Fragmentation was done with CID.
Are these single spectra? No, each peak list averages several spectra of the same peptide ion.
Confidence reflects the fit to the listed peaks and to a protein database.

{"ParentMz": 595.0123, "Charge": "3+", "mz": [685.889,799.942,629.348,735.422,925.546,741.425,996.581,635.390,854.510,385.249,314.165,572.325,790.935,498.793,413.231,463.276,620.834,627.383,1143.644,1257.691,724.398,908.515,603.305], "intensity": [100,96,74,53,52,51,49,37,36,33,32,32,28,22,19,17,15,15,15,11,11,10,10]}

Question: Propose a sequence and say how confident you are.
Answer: ALEVLNFAALNNKPIR
Confidence: almost certain, 99%

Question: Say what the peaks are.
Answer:
314.165,b3
385.249,y3
413.231,b4
463.276,y8^2
498.793,y9^2
572.325,y10^2
620.834,y11-17^2
627.383,y5
629.348,y11^2
685.889,y12^2
724.398,y6-17
735.422,y13^2
741.425,y6
790.935,y14-18^2
799.942,y14^2
854.510,y7
908.515,y8-17
925.546,y8
996.581,y9
1143.644,y10
1257.691,y11

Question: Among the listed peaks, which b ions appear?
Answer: b3 and b4.